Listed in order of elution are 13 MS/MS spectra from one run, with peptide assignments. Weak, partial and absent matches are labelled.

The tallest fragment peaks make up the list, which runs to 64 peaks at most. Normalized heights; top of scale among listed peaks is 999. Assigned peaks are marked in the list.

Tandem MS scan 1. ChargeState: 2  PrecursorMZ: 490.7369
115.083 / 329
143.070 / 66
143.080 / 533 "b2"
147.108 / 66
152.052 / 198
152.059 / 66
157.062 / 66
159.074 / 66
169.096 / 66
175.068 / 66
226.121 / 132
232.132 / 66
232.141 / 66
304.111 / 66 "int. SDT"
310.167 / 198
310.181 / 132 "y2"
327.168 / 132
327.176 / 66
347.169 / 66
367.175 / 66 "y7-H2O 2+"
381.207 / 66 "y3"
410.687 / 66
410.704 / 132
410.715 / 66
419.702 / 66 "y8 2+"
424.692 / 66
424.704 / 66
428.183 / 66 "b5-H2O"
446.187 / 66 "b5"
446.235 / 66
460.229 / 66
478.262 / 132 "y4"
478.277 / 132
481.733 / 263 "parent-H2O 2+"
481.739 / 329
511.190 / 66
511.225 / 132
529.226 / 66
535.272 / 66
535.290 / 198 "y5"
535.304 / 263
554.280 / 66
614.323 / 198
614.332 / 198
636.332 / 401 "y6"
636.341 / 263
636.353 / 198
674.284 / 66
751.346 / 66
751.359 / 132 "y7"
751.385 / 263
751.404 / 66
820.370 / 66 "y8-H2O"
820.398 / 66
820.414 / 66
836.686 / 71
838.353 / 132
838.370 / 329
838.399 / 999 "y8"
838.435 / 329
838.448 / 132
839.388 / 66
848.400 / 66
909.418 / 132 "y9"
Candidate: AASDTGPAYK
Est. probability: 99%
Competing matches: none close
Matched intensity: 36%; Residues whose order the peaks leave open: Y9-K10

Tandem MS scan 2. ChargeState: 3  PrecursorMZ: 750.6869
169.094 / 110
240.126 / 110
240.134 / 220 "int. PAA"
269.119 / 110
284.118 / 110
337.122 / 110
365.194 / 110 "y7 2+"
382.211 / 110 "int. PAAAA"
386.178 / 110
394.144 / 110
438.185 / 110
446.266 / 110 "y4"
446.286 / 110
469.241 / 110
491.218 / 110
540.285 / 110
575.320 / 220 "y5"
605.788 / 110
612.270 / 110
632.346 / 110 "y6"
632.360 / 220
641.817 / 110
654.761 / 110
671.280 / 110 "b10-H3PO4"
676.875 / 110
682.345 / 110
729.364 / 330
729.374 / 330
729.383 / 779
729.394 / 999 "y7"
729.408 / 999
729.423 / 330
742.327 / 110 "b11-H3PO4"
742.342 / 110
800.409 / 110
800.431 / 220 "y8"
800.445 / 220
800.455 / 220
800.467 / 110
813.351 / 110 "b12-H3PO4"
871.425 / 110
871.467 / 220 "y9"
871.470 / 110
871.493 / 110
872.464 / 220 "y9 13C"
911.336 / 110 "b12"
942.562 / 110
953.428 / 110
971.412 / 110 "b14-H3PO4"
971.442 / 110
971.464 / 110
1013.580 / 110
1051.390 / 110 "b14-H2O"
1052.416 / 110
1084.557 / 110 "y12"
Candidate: GS(+79.97)GGGGTSGAAAASPAAAAAPGETAVR
Est. probability: 30%
Competing matches: GSGGGGTS(+79.97)GAAAASPAAAAAPGETAVR (confidence 30%); GSGGGGT(+79.97)SGAAAASPAAAAAPGETAVR (confidence 25%)
Localization is not certain.
Protein's organism: Chlamydomonas reinhardtii

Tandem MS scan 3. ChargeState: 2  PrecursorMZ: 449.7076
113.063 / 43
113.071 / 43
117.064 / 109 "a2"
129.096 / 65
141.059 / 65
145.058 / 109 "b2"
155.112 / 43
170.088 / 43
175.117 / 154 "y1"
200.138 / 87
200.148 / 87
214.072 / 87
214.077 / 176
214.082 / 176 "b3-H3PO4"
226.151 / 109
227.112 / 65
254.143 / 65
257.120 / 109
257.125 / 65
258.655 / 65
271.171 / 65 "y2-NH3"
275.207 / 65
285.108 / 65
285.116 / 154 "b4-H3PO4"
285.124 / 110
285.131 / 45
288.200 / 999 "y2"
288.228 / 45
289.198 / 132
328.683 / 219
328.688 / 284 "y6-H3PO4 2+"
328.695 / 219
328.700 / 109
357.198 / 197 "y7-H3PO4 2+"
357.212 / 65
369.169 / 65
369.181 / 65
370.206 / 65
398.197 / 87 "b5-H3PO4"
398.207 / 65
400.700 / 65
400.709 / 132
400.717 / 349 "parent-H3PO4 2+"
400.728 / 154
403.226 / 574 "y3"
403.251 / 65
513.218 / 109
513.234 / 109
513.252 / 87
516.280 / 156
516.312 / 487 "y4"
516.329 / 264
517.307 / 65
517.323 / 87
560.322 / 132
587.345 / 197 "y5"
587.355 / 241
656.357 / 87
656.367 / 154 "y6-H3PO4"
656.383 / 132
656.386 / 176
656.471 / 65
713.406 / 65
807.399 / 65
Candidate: SGS(+79.97)ALDLR
Est. probability: 99%
Competing matches: none close
Matched intensity: 46%; Protein's organism: Chlamydomonas reinhardtii; Residues whose order the peaks leave open: S1-G2

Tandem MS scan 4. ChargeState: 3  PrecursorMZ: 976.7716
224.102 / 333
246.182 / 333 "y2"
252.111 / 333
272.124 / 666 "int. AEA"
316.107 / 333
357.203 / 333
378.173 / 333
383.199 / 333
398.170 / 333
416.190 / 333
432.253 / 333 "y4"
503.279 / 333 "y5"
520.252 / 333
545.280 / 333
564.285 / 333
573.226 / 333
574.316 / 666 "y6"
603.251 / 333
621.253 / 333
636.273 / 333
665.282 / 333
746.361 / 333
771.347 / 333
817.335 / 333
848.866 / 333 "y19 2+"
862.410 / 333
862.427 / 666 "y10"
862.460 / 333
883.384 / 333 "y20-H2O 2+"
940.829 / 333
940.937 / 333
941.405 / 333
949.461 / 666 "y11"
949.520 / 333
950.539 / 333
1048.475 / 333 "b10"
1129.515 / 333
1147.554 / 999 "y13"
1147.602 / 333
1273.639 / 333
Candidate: YLQDAEADAAPSGPGNGS(+79.97)PTSGGSSAAGEVK
Est. probability: 75%
Competing matches: YLQDAEADAAPS(+79.97)GPGNGSPTSGGSSAAGEVK (confidence 10%)
Localization is not certain.
Protein's organism: Chlamydomonas reinhardtii

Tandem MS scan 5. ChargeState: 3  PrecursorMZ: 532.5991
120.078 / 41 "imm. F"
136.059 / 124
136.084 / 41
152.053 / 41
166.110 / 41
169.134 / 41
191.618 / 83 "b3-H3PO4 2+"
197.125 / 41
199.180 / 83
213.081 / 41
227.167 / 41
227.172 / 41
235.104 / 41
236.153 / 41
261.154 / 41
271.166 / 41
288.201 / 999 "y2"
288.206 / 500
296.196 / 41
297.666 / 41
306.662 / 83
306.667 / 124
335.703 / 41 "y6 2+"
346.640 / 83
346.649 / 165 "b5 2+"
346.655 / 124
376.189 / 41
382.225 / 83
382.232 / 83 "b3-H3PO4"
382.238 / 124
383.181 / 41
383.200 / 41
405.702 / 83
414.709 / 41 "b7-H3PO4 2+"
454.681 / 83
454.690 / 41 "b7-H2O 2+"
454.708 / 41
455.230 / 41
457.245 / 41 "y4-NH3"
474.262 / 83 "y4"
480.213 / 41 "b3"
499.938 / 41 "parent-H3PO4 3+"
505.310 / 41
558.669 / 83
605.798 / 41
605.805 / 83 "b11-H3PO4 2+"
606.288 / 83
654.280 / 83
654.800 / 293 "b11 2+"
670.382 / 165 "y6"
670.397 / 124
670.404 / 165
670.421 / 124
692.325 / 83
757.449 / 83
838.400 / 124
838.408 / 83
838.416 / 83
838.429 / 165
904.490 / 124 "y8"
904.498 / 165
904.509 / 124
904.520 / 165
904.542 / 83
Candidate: RRS(+79.97)PDFSPVADLR
Est. probability: 90%
Competing matches: none close
Matched intensity: 36%; Protein's organism: Chlamydomonas reinhardtii; Residues whose order the peaks leave open: R1-S3, P4-D5, F6-S7, P8-V9, A10-D11, L12-R13

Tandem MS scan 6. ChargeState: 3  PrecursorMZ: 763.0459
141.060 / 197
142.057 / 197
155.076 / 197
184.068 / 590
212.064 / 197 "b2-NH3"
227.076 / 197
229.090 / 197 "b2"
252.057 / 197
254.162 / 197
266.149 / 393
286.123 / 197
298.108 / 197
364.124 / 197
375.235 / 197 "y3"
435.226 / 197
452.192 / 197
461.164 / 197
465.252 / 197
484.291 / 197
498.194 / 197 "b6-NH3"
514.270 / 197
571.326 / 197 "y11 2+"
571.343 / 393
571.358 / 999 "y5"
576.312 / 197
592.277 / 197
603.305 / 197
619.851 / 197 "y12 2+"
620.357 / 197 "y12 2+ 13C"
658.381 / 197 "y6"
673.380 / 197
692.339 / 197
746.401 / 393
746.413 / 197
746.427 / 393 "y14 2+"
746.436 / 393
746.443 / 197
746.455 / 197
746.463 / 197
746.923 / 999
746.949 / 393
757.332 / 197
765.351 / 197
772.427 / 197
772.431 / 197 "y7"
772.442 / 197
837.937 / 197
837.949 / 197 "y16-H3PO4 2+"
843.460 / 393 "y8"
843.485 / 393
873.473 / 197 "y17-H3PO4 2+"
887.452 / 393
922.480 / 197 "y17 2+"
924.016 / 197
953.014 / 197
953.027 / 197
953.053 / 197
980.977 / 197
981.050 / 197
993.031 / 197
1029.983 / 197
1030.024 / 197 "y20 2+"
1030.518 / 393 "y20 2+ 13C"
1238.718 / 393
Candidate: NNGGTANS(+79.97)PRPNALANSPVSLR
Est. probability: 99%
Competing matches: none close
Matched intensity: 28%; Protein's organism: Chlamydomonas reinhardtii; Residues whose order the peaks leave open: G3-T5, A6-S8, P9-R10, N12-L14, P18-V19, S20-R22

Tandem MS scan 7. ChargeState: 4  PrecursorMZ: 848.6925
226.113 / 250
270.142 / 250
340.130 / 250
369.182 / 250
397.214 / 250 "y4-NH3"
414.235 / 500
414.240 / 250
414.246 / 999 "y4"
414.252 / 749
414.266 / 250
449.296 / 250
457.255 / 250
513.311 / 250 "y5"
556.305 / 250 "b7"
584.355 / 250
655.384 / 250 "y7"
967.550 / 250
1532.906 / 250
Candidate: TAAAAAVGSGAAAKPAPAGIT(+79.97)PGVEPAAGSDAAAVPAAR
Est. probability: 30%
Competing matches: TAAAAAVGSGAAAKPAPAGITPGVEPAAGS(+79.97)DAAAVPAAR (confidence 20%); TAAAAAVGS(+79.97)GAAAKPAPAGITPGVEPAAGSDAAAVPAAR (confidence 10%)
Localization is not certain.

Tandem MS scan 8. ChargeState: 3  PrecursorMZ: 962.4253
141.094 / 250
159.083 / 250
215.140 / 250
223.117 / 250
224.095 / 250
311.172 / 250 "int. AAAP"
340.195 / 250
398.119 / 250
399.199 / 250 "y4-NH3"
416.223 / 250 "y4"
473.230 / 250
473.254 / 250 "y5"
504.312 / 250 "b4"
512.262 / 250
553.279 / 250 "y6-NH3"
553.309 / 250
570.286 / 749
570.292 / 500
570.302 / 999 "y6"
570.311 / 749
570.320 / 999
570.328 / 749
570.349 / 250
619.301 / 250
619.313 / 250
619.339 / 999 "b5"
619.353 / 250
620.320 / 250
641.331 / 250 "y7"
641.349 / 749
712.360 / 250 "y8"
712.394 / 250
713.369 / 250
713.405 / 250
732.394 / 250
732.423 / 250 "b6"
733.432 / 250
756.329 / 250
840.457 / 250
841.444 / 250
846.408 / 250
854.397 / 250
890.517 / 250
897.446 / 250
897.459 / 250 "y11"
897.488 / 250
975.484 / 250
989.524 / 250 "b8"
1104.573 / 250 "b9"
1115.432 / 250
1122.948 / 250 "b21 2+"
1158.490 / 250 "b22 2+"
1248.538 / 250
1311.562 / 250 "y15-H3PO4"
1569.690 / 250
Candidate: RHPLDLWADDEGADDS(+79.97)DGGAAAPGPGSR
Est. probability: 90%
Competing matches: none close
Matched intensity: 32%; Protein's organism: Chlamydomonas reinhardtii; Residues whose order the peaks leave open: R1-L4, W7-A8, D10-D17, G18-A20, P25-R28

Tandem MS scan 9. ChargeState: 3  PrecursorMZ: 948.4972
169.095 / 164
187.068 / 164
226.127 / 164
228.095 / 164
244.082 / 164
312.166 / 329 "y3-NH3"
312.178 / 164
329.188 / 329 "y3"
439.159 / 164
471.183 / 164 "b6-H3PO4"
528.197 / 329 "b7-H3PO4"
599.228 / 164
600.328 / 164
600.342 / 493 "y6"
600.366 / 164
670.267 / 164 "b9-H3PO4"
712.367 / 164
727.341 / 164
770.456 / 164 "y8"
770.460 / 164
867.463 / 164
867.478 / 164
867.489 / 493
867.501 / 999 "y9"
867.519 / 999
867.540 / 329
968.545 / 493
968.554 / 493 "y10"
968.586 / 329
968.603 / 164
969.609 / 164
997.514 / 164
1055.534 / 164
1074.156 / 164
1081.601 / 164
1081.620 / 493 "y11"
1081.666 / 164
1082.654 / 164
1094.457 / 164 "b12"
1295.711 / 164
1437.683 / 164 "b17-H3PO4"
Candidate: ADS(+79.97)AGSGAAGLRPSASVNLLTPAVSAIPGR
Est. probability: 40%
Competing matches: ADSAGS(+79.97)GAAGLRPSASVNLLTPAVSAIPGR (confidence 35%); ADSAGSGAAGLRPSAS(+79.97)VNLLTPAVSAIPGR (confidence 10%); ADSAGSGAAGLRPS(+79.97)ASVNLLTPAVSAIPGR (confidence 5%)
Localization is not certain.
Protein's organism: Chlamydomonas reinhardtii

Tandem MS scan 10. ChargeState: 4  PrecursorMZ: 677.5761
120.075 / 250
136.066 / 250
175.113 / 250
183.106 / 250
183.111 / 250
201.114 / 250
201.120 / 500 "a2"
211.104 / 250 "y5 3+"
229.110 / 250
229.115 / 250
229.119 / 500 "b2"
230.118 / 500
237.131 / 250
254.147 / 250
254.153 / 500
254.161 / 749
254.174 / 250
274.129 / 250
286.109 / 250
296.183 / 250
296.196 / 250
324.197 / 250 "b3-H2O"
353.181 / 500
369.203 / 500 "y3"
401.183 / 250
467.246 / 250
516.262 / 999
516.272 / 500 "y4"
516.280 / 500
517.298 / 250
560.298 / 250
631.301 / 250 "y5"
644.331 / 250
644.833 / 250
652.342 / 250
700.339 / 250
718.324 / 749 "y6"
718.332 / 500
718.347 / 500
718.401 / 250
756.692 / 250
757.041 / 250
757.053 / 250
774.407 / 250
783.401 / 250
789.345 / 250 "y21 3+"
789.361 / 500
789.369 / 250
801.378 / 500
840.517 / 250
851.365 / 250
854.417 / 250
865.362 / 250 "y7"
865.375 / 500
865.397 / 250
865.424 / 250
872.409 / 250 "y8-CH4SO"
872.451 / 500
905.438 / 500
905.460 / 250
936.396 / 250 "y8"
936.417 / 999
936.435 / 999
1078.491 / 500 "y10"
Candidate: EVIPRPPS(+79.97)WSDTLAAAAM(+15.99)SDFGHR
Est. probability: 45%
Competing matches: EVIPRPPSWS(+79.97)DTLAAAAM(+15.99)SDFGHR (confidence 30%); EVIPRPPSWSDT(+79.97)LAAAAM(+15.99)SDFGHR (confidence 15%)
Localization is not certain.
Protein's organism: Chlamydomonas reinhardtii

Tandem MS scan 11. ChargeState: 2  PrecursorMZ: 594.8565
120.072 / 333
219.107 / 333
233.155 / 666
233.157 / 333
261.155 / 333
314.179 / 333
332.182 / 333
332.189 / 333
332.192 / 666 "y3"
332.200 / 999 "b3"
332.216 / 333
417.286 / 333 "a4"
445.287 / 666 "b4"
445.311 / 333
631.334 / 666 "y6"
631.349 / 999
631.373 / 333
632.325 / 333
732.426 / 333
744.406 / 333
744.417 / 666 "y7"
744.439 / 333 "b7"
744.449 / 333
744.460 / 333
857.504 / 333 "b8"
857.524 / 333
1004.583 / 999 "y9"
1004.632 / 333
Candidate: LAFLLGELQGK
Est. probability: 99%
Competing matches: none close
Matched intensity: 44%; Residues whose order the peaks leave open: L1-A2, G6-E7, Q9-K11

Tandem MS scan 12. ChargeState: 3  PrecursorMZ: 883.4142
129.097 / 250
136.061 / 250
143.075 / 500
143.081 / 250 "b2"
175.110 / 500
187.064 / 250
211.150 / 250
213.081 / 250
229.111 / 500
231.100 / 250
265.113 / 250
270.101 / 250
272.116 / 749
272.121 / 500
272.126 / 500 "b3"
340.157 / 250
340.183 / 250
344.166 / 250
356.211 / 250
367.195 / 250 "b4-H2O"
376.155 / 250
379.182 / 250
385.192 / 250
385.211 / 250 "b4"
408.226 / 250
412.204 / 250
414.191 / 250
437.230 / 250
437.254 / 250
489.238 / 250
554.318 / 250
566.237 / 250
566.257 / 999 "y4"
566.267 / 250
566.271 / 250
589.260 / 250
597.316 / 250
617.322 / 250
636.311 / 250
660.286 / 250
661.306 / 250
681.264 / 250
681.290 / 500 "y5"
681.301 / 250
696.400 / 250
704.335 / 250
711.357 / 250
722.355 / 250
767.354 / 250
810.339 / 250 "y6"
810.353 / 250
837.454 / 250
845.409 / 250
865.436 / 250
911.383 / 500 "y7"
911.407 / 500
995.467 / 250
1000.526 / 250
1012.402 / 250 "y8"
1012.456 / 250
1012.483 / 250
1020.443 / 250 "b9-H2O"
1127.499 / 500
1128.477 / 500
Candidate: AAEIMEYTELLDAADTTEDEFDR
Est. probability: 90%
Competing matches: none close
Matched intensity: 20%; Protein's organism: Chlamydomonas reinhardtii; Residues whose order the peaks leave open: M5-D15, E20-R23

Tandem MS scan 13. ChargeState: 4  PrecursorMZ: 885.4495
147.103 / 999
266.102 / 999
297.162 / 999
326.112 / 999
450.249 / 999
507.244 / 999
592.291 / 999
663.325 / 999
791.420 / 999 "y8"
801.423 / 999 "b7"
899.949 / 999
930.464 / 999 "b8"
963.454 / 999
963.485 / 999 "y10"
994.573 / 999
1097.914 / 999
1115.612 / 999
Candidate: ERLPSFAELAGTS(+79.97)PSGSGLPAGAALSAATQAAAATMK
Est. probability: 35%
Competing matches: ERLPSFAELAGTSPS(+79.97)GSGLPAGAALSAATQAAAATMK (confidence 5%); ERLPSFAELAGTSPSGS(+79.97)GLPAGAALSAATQAAAATMK (confidence 5%); ERLPSFAELAGT(+79.97)SPSGSGLPAGAALSAATQAAAATMK (confidence 5%)
Localization is not certain.

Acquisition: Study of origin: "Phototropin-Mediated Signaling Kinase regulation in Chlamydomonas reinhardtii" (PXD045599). The sample is from Chlamydomonas reinhardtii. Phosphoproteomics of Chlamydomonas reinhardtii wild type and phototropin mutant cells to find kinases in the phototropin signaling pathway. Cells were dark acclimated and then exposed to blue light. The digestion used trypsin. The instrument was TripleTOF 5600.